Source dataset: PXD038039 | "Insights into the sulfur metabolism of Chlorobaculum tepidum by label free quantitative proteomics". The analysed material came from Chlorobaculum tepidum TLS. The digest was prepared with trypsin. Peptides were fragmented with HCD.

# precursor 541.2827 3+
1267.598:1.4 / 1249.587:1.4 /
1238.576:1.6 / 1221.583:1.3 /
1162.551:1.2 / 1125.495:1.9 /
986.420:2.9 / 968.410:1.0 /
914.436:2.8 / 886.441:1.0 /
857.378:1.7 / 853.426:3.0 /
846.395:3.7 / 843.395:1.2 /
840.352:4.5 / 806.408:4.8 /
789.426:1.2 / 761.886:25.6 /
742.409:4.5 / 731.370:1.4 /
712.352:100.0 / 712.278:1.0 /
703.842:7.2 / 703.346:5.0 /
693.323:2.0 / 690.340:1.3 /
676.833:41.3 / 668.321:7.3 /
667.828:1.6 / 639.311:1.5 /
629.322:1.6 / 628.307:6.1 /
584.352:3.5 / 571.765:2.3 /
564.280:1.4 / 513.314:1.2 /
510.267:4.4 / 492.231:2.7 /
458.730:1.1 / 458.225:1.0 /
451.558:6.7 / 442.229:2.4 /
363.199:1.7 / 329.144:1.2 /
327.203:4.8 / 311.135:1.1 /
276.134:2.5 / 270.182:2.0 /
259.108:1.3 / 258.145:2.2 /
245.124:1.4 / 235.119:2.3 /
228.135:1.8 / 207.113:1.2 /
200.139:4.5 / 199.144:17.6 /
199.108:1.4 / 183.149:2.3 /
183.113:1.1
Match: VVAPLREW[Dioxidation]EFTSR (prob. 90%)
Mass error: +0.2 ppm; Share of listed intensity explained: 77%; Bonds covered: 10 of 12; Taxon: Chlorobaculum tepidum; Neutral mass: 1620.826 Da
Peak annotations:
712.352	y11++
676.833	y10++
761.886	y12++
199.144	b2+
668.321	y10-NH3++
703.842	y11-NH3++
451.558	y10+++
628.307	y9++
703.346	y11-H2O++
840.352	y6-NH3+
510.267	y4+
986.420	y7+
571.765	y8++
270.182	b3+
1125.495	y8-NH3+
857.378	y6+
363.199	y3+
667.828	y10-H2O++
1238.576	y9-NH3+
639.311	y5+
245.124	y2-NH3+
843.395	internal PLREW[Dioxidation]E
968.410	y7-H2O+